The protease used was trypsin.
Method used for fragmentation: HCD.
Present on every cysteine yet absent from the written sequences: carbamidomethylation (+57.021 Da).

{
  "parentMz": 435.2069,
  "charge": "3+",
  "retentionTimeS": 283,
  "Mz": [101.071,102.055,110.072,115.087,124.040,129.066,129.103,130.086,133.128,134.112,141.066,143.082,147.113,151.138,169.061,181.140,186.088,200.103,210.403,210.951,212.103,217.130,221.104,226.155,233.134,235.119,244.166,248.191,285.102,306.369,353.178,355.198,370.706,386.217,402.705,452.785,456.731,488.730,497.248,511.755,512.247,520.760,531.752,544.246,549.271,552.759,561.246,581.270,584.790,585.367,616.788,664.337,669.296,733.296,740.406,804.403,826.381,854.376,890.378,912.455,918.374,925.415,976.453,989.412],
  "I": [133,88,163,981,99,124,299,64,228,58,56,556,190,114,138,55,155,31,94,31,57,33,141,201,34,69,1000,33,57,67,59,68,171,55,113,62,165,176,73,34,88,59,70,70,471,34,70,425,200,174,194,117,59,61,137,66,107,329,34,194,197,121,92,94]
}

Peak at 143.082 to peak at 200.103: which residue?
The gap equals 57.021 and corresponds to glycine (G), which has a residue mass of 57.021.

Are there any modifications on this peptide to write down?
Modified: yes (oxidation on M7).

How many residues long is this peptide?
12 residues long.

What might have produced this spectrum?
AAGQGDM[Oxidation]RQEPK
Reliability: very strong, 99%

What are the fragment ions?
147.113 y1+, 244.166 y2+, 804.403 y6+, 402.705 y6++, 976.453 y8+, 488.730 y8++, 552.759 y9++, 581.270 y10++, 616.788 y11++, 143.082 b2+, 200.103 b3+, 129.103 y1-H2O+, 130.086 y1-NH3+, 226.155 y2-H2O+, 355.198 y3-H2O+, 740.406 y6-CH4SO+, 370.706 y6-CH4SO++, 912.455 y8-CH4SO+, 456.731 y8-CH4SO++, 520.760 y9-CH4SO++, 544.246 y9-NH3++, 549.271 y10-CH4SO++, 584.790 y11-CH4SO++, 115.087 a2+, 129.066 AG internal, 186.088 GQ internal, 561.246 M[Oxidation]RQE internal, 101.071 imm Q, 102.055 imm E

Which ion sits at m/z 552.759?
m/z 552.759 is due to y9++, that is, the last 9 residues (QGDMRQEPK), charge 2+.